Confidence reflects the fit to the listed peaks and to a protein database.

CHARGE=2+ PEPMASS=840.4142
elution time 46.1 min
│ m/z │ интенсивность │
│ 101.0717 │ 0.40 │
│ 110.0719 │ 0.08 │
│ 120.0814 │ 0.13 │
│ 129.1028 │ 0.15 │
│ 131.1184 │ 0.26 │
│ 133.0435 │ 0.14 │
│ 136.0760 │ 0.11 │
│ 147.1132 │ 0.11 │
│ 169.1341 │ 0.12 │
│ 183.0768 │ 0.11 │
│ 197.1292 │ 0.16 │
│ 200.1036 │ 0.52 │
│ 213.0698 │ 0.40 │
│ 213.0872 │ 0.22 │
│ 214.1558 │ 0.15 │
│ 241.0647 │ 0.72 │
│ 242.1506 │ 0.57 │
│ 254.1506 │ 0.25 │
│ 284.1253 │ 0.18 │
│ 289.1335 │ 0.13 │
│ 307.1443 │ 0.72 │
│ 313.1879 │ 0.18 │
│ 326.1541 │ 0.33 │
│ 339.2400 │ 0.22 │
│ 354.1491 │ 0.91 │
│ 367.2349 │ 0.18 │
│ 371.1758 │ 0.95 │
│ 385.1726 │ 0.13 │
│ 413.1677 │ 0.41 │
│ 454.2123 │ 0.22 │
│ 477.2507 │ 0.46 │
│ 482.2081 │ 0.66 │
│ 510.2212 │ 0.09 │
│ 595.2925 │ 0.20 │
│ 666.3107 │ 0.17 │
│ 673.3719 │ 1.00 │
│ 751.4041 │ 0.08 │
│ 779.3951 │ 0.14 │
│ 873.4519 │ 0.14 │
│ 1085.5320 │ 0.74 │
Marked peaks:
101.0717,Q immonium
129.1028,y1-18
133.0435,C(cam) immonium
147.1132,y1
169.1341,internal PV-28
197.1292,internal PV
213.0698,a2
213.0872,internal PD
214.1558,internal LQ-28
241.0647,b2
242.1506,internal LQ
254.1506,internal PVG
284.1253,internal PDA
289.1335,y2-18
307.1443,y2
326.1541,a3
354.1491,b3
367.2349,internal PVGI
413.1677,internal PDAE
454.2123,a4
477.2507,y4
482.2081,b4
510.2212,internal PDAEP
595.2925,b5
673.3719,y6
873.4519,y8
1085.5320,y10
Likeliest peptide: C[Pyro-carbamidomethyl]PLQLPDAEPVGIC[Carbamidomethyl]K
How sure: 75%
Runners-up: other (25%)

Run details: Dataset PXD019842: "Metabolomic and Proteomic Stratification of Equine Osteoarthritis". Sample: Equus caballus. Experimental condition: material: synovial fluid; extract: native (no depletion). Digestion: trypsin. The experiment used Q Exactive as its mass spectrometer.